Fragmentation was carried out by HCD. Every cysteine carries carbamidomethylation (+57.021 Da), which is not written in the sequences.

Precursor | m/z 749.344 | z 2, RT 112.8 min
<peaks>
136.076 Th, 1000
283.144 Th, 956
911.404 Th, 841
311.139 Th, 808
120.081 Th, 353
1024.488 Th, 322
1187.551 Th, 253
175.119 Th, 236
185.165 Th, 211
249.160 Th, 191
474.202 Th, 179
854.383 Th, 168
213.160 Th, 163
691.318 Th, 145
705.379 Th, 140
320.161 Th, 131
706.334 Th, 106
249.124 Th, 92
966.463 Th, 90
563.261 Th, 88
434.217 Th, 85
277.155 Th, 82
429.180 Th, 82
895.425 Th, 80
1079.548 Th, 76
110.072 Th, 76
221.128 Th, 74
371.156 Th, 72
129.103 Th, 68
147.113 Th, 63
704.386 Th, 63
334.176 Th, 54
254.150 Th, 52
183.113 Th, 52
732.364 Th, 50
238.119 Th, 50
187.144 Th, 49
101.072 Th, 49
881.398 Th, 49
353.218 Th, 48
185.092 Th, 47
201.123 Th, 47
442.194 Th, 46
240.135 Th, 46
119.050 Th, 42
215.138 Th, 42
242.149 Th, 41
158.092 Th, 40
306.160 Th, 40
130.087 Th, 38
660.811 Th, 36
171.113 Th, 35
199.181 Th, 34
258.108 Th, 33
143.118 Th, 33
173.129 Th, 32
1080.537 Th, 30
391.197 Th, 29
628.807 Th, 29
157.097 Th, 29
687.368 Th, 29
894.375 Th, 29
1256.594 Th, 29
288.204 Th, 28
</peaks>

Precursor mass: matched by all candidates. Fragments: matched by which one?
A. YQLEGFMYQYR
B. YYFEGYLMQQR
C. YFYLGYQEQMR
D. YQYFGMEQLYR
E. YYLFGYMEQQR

(C)
Matched ions (b and y): 1 for A, 3 for B, 11 for C, 1 for D and 4 for E.

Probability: 0.99
What each peak is: immonium Q at 101.072, immonium F at 120.081, immonium Y at 136.076, LG-CO internal at 143.118, y1-NH3 at 158.092, LG internal at 171.113, y1 at 175.119, YL-CO internal at 249.160, QE internal at 258.108, YL internal at 277.155, a2 at 283.144, y2 at 306.160, b2 at 311.139, YLG internal at 334.176, y3 at 434.217, b3 at 474.202, y4 at 563.261, y5 at 691.318, y6 at 854.383, y7-NH3 at 894.375, y7 at 911.404, y8 at 1024.488, y9 at 1187.551